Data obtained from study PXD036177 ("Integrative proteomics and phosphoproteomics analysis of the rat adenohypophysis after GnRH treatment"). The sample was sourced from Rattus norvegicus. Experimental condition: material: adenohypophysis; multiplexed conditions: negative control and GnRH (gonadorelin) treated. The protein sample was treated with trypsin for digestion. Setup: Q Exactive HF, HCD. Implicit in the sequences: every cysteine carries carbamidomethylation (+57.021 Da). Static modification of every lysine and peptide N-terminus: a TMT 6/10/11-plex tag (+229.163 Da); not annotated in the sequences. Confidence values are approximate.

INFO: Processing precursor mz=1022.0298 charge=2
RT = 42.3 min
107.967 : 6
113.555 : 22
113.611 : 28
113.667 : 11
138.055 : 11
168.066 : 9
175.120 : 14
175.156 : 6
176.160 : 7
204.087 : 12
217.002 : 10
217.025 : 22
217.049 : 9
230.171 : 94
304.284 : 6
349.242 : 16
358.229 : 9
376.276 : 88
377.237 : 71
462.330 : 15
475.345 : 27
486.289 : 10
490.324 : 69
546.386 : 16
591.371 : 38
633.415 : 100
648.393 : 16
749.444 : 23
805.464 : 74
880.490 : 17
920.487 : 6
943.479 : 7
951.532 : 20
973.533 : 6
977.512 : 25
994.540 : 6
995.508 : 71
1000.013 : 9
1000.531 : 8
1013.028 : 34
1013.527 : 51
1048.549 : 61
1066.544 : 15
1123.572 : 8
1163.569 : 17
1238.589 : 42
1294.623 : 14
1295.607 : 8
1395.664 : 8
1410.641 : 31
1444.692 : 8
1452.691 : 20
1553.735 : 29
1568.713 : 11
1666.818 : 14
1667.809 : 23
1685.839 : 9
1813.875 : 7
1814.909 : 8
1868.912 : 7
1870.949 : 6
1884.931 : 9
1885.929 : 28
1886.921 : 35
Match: FITGTMDAGDGDSAVK [high, 99%]
Modifications: only the fixed ones
Formula: C82[13C]8H145N19[15N]2O30S
Calculated mass: 2042.0396 Da
Matched intensity: 76%
Bonds covered: 15 of 15
Stretches of unproven order: none
Interpreted peaks:
633.415  y4
230.171  tag ion
376.276  y1
805.464  y6
377.237  b1
995.508  b7
490.324  b2
1048.549  y9
1013.527  parent-NH3^2+
1238.589  b10
591.371  b3
1013.028  parent-H2O^2+
1410.641  b12
1553.735  y14
475.345  y2
977.512  y8
1667.809  y15 13C
749.444  b5
1452.691  y13
880.490  b6
1163.569  y10
546.386  y3
648.393  b4
349.242  a1
462.330  a2
1066.544  b8
1294.623  y11
1666.818  y15
1568.713  b14
1295.607  b11
1395.664  y12
1123.572  b9
920.487  y7